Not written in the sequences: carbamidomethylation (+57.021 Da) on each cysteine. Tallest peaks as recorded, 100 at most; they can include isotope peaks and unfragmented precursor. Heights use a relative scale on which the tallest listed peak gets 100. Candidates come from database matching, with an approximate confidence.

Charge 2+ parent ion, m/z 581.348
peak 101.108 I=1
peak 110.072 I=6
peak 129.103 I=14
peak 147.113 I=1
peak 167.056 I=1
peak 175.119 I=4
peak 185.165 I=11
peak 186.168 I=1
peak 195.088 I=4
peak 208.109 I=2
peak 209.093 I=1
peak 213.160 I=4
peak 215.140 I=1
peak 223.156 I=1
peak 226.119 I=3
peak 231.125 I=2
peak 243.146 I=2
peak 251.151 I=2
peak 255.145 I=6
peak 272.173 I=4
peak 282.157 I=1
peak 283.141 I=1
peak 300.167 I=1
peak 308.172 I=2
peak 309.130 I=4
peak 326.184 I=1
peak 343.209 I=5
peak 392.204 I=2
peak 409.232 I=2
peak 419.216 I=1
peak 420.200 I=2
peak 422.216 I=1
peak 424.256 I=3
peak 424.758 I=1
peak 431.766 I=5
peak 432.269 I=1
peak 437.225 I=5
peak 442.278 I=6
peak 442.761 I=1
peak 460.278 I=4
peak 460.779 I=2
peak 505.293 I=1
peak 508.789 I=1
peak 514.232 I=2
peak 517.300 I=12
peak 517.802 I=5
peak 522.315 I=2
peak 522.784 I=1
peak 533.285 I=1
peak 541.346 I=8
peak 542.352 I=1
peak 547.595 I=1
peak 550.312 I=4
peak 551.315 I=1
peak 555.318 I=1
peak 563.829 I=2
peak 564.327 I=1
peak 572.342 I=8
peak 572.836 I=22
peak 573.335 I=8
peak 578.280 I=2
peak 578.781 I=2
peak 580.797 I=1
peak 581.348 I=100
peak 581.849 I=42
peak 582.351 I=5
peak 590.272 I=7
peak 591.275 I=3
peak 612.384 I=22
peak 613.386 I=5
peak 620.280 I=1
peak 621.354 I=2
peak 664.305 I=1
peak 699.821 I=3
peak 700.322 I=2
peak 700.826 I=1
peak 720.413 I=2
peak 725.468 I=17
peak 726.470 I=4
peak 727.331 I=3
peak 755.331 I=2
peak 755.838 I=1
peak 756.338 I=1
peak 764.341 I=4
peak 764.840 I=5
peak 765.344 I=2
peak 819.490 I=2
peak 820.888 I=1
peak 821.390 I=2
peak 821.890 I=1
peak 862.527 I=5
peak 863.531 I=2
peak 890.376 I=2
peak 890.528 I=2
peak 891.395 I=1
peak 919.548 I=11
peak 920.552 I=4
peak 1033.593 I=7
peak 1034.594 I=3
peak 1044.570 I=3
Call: KNGHLAVVAPR - 0.99
Modifications: none | Molecular formula: C51H88N18O13 | Share of listed intensity explained: 78% | Cleavages seen: 10 of 10 | From protein: Unconventional myosin-Ic (MYO1C, O00159) | Residues: 1049-1059
Marked peaks: precursor(2+) (581.348); precursor(2+) isotope (581.849); y6 (612.384); precursor-NH3(2+) (572.836); y7 (725.468); y10(2+) (517.300); y9 (919.548); precursor-H2O(2+) (572.342); precursor-NH3(2+) isotope (573.335); y5 (541.346); y10 (1033.593); y4 (442.278); imm. H (110.072); y2-NH3 (255.145); b4 (437.225); y8 (862.527); y3 (343.209); y8(2+) (431.766); precursor(2+) 2nd isotope (582.351); y6 isotope (613.386); y10(2+) isotope (517.802); b5 (550.312); y2 (272.173); y9 isotope (920.552); internal NGH (309.130); y1 (175.119); internal GH (195.088); y9(2+) (460.278); y7 isotope (726.470); b2-NH3 (226.119); y10 isotope (1034.594); b4-NH3 (420.200); b7 (720.413); a5 (522.315); internal HL (251.151); internal GHL (308.172); b8 (819.490); b2 (243.146); a4 (409.232); y8 isotope (863.531); b9 (890.528); y9(2+) isotope (460.779); a1 (101.108); y8(2+) isotope (432.269); b5-NH3 (533.285); internal NGHL (422.216); y3-NH3 (326.184); b3-NH3 (283.141); y10-NH3(2+) (508.789); b4-H2O (419.216); b3 (300.167); internal HL-CO (223.156); y5 isotope (542.352); b3-H2O (282.157); b5 isotope (551.315)

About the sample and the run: In terms of species, the sample is from Homo sapiens. The sample: strain: HUVEC; material: endothelial cell lysate immunoprecipitate; treatment: VEGF; time: 60 min; extract: control IP (mouse IgG); method: nanoLC-MS/MS Q Exactive, label-free DDA. The experiment used HCD for fragmentation.